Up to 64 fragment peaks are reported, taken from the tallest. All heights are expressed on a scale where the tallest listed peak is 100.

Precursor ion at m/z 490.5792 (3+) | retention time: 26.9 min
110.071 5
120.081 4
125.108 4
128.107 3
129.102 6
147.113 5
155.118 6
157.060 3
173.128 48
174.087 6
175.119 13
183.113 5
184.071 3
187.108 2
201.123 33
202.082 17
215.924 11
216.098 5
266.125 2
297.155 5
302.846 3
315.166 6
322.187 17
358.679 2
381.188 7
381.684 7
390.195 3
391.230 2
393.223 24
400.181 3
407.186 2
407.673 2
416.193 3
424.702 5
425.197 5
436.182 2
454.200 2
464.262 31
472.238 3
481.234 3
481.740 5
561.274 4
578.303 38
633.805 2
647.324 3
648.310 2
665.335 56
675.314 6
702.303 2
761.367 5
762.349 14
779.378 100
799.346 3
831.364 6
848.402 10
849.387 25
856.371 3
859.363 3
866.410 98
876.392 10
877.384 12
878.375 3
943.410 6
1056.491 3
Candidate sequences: {"VSQVLSGPESDHSK": 0.90}
Mass error: -0.0 ppm
Intensity explained: 7%
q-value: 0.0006
From protein: Meprin A subunit beta (Mep1b, Q61847)
Precursor neutral mass: 1468.716 Da
Peak labels: {"y1-18": 129.102, "b3": 315.166, "y9": 943.410, "y1": 147.113, "b3-18": 297.155, "imm. H": 110.071, "y8": 856.371, "y10": 1056.491, "y7(2+)": 400.181, "y7": 799.346, "y6": 702.303, "b2": 187.108, "y12-17(2+)": 633.805}
Probably co-isolated: LSNSNAAFR, charge 2, m/z 490.25; its peaks: y1 175.119, b2 201.123, y2 322.187, y3 393.223, y4 464.262, y5 578.303, y6 665.335, y7 779.378, y8 866.410

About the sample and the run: The sample was prepared from Mus musculus. Sample details: strain: C57BL/6; material: jejunum enterocytes. Cleavage enzyme: trypsin. Fragmentation used: HCD.